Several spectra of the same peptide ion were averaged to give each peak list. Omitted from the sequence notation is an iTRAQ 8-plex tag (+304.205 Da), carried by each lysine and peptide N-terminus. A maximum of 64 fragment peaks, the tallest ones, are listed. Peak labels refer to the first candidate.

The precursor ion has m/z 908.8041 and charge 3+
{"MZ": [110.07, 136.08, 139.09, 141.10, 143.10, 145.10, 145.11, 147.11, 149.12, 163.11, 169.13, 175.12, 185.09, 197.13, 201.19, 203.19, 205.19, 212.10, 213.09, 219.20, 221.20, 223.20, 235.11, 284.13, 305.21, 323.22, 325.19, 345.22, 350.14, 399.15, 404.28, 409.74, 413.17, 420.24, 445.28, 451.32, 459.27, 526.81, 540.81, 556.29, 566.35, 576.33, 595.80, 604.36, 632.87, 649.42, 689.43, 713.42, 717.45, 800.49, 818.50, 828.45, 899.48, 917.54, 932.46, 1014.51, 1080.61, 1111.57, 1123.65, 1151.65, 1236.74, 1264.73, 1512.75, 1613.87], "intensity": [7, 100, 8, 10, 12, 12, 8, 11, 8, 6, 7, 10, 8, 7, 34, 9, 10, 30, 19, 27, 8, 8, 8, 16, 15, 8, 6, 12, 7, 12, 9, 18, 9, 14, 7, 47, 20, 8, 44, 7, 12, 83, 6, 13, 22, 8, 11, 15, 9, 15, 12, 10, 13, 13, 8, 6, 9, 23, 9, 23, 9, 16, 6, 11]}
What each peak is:
451.32  y1+
566.35  y2+
713.42  y3+
828.45  y4+
899.48  y5+
1014.51  y6+
1111.57  y7+
556.29  y7++
689.43  b3+
345.22  b3++
409.74  b4++
917.54  b5+
459.27  b5++
1080.61  b6+
540.81  b6++
1151.65  b7+
576.33  b7++
1264.73  b8+
632.87  b8++
1613.87  b11+
1123.65  a7+
1236.74  a8+
185.09  int(DP-CO)
213.09  int(DP)
235.11  int(YA)
284.13  int(ADP)
350.14  int(YAD)
399.15  int(ADPD)
136.08  imm. Y
305.21  tag ion
Candidate peptides: {"RLDEVYALYADPDADFDK": "99%"}
Modified residues: only the fixed ones | Molecular formula: C109[13C]14H186N28[15N]2O39 | Calculated monoisotopic mass: 2723.3904 Da | Intensity explained: 63% | From protein: Energy-dependent translational throttle protein EttA (ettA, P0A9W3) | Species: Escherichia coli | Residues the ladder does not order: R1-D3, Y9-D11

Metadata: Species sampled: Escherichia coli. Fragmentation used: HCD.